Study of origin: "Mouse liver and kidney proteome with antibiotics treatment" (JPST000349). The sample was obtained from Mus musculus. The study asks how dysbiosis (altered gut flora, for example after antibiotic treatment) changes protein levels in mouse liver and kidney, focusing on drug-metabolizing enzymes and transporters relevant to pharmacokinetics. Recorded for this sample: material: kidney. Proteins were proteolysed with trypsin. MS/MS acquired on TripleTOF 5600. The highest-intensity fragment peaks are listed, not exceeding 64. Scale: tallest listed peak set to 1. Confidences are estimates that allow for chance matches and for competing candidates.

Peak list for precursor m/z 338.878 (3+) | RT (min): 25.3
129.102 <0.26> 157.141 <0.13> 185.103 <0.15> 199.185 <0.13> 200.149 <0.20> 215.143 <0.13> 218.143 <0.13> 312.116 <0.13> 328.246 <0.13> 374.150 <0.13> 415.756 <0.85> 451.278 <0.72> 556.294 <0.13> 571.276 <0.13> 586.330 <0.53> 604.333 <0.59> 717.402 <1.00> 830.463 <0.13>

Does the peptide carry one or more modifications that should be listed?
No, there is none to report.

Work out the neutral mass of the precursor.
With 1.00728 as the proton mass, (m/z − 1.00728) × 3 = 1013.612 Da.

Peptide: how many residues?
It contains 9 residues.

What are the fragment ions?
717.40 -> y6 | 415.76 -> y7^2+ | 451.28 -> y8^2+ | 604.33 -> y5 | 586.33 -> y5-18 | 129.10 -> y1-18

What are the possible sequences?
1) IALLEEAKK: 0.99

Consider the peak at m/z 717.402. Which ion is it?
The signal at m/z 717.402 corresponds to y6, namely the last 6 residues (LEEAKK), charge 1+.